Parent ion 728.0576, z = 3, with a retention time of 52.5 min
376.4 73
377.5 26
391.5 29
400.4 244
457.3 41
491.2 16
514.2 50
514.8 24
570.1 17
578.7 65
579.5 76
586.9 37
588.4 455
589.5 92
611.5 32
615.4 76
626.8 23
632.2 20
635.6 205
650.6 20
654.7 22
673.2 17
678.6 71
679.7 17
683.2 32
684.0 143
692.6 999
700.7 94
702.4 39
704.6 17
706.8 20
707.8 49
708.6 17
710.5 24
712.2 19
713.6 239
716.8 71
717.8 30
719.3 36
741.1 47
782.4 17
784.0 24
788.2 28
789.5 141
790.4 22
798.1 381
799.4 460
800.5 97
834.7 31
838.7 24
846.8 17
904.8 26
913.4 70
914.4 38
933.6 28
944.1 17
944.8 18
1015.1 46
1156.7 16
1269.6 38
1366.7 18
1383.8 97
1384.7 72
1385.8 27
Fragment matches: 376.4 (y1 +K(+229.16)) | 588.4 (y3 +PD) | 702.4 (y4 +N) | 799.4 (y5 +P) | 400.4 (y5^2+) | 913.4 (y6 +N) | 611.5 (b3 +(+229.16)-LMH) | 1156.7 (b8) | 1269.6 (b9 +L) | 635.6 (b9^2+) | 1383.8 (b10 +N) | 692.6 (b10^2+) | 741.1 (b11^2+ +P) | 798.1 (b12^2+ +N) | 377.5 (y1 iso1) | 589.5 (y3 iso1) | 800.5 (y5 iso1) | 914.4 (y6 iso1) | 1384.7 (b10 iso1)
Peptide call: (+229.16)-LMHLTSDELNPNPDK(+229.16)
Confidence: confident, 99%
Mass error: +0.2 ppm | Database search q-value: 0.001 | Source protein: NudC domain-containing protein 1 (Nudcd1, Q6PIP5) | Residues: 382-396

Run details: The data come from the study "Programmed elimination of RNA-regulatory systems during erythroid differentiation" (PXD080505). Species in the dataset: Homo sapiens and Mus musculus. Recorded for this sample: material: sorted blood reticulocytes; method: TMT multiplexed, SPS-MS3 with FAIMS; fraction: BPRP fraction 07. Proteins were proteolysed with trypsin. Peptides were fragmented with CID. The fragment scans are low resolution (about ±0.5 m/z).